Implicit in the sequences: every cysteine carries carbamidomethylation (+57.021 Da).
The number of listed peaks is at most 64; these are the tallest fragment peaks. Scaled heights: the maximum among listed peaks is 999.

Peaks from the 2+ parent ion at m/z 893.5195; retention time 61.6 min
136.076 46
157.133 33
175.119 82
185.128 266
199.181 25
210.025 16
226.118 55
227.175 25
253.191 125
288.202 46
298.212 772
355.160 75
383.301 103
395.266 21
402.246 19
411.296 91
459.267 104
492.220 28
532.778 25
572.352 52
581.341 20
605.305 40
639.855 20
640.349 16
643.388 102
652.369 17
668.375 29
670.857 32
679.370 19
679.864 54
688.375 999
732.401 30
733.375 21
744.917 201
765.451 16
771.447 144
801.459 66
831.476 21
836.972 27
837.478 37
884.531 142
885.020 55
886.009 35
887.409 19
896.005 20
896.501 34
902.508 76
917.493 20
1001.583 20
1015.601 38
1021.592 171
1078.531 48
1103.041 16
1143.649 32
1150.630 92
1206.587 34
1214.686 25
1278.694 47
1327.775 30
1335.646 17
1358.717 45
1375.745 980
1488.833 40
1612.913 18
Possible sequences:
1. LALLPQEHLQALGNLR, high
Modified residues: none; Precursor mass error: -0.9 ppm; Share of listed intensity explained: 88%; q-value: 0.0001; Order not fixed by the main ion series: none
Annotated peaks: {"a2": 157.133, "y1": 175.119, "b2": 185.128, "internal LL-CO": 199.181, "internal PQ": 226.118, "internal LL": 227.175, "y2": 288.202, "b3": 298.212, "internal PQE": 355.160, "a4": 383.301, "internal ALLP": 395.266, "y3": 402.246, "b4": 411.296, "y4": 459.267, "internal PQEH": 492.220, "y5": 572.352, "internal PQEHL": 605.305, "y11^2": 639.855, "y6": 643.388, "y12-H2O^2": 679.370, "y12-NH3^2": 679.864, "y12^2": 688.375, "y13^2": 744.917, "b7": 765.451, "y7": 771.447, "y14^2": 801.459, "y15^2": 836.972, "y15^2 isotope": 837.478, "y8": 884.531, "b8": 902.508, "b9": 1015.601, "y9": 1021.592, "b10": 1143.649, "y10": 1150.630, "b11": 1214.686, "y11": 1278.694, "b12": 1327.775, "y12-NH3": 1358.717, "y12": 1375.745, "y13": 1488.833}

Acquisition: The sample material stems from Synechocystis sp. PCC 6803 substr. GT-S. Recorded for this sample: treatment: BS3 chemical cross-linking. Proteins were digested with trypsin. The instrument in this experiment was Q Exactive HF.